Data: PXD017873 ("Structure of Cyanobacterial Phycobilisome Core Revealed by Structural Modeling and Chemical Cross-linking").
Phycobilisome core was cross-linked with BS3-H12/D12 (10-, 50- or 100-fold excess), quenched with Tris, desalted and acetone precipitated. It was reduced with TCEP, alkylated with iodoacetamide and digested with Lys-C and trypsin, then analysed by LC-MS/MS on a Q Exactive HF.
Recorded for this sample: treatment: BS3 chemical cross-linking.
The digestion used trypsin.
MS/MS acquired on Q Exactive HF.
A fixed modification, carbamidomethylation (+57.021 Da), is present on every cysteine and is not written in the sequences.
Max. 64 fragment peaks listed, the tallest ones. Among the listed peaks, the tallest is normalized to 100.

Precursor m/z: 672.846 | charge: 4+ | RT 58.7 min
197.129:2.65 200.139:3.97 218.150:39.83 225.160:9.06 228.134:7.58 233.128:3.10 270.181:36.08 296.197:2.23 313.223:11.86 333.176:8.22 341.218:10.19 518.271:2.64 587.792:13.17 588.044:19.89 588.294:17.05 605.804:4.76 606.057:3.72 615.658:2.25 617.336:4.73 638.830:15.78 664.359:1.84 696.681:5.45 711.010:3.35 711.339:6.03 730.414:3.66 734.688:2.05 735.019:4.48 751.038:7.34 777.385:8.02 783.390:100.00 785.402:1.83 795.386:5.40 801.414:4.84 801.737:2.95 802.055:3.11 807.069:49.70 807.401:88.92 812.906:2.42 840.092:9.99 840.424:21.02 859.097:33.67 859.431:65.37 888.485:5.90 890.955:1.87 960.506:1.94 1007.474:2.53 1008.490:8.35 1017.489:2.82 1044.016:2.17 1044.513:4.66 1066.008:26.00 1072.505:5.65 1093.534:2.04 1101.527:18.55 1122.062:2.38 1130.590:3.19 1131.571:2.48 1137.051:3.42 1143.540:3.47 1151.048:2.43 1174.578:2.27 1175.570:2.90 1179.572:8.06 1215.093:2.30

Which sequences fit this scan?
LGVAPYNESRPVELRPDFSLDDAK (confidence 99%)

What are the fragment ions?
218.150 y2 | 333.176 y3 | 795.386 y7 | 1007.474 y9 | 638.830 y11(2+) | 801.414 y14(2+) | 615.658 y16(3+) | 1044.513 y18(2+) | 696.681 y18(3+) | 751.038 y19(3+) | 1174.578 y20(2+) | 783.390 y20(3+) | 807.069 y21(3+) | 840.092 y22(3+) | 859.097 y23(3+) | 270.181 b3 | 341.218 b4 | 200.139 y2-18 | 777.385 y7-18 | 313.223 a4 | 197.129 int(PV) | 228.134 int(GVA) | 807.401 y21(3+) M+1 | 840.424 y22(3+) M+1 | 859.431 y23(3+) M+1

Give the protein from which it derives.
Phycobilisome 32.1 kDa linker polypeptide, phycocyanin-associated, rod 1 (cpcC1, P73203), residues 10 to 33.

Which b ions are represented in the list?
b3 and b4.

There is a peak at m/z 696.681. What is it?
m/z 696.681 is due to y18(3+), that is, the last 18 residues (NESRPVELRPDFSLDDAK), charge 3+.

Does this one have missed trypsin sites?
Count: 0.